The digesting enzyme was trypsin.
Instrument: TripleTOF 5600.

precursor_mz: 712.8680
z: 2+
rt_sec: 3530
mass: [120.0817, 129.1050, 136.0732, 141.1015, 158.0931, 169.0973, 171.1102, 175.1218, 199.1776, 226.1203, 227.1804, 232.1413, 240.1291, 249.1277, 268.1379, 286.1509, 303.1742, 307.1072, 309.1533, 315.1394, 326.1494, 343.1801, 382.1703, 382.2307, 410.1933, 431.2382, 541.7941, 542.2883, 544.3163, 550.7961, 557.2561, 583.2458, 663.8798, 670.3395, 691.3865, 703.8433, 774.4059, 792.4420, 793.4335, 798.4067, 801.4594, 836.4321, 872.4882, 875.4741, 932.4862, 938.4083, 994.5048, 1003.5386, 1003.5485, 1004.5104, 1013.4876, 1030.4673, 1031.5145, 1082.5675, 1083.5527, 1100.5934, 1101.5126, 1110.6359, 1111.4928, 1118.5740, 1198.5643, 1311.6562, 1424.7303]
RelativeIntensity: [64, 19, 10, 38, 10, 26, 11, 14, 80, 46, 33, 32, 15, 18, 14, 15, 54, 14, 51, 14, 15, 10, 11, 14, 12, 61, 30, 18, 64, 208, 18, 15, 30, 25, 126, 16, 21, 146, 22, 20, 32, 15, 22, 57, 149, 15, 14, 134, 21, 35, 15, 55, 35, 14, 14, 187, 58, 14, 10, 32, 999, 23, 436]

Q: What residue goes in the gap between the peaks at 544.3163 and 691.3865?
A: Measured gap 147.0702 versus residue mass 147.0684: a match to phenylalanine (F).

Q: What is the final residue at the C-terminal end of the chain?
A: Arginine, i.e. R.

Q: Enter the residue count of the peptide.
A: The peptide is 13 residues long.

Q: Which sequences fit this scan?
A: IIPAGT(+79.97)TFLQAGR - 0.98

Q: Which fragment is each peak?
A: F immonium = 120.0817, int PA-CO = 141.1015, y1-NH3 = 158.0931, int PA = 169.0973, y1 = 175.1218, a2 = 199.1776, int PAG = 226.1203, y2 = 232.1413, y3-NH3 = 286.1509, y3 = 303.1742, y4 = 431.2382, y5 = 544.3163, y11-H3PO4²⁺ = 550.7961, precursor-H3PO4²⁺ = 663.8798, y6 = 691.3865, y7 = 792.4420, y8-H3PO4 = 875.4741, y9-H3PO4 = 932.4862, b9 = 994.5048, y10-H3PO4 = 1003.5386, y9 = 1030.4673, y11-H3PO4 = 1100.5934, y10 = 1101.5126, y11 = 1198.5643, y12 = 1311.6562, precursor = 1424.7303

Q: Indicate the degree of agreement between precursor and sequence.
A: The calculated m/z equals 712.8685; accordingly, the error equals -0.7 ppm.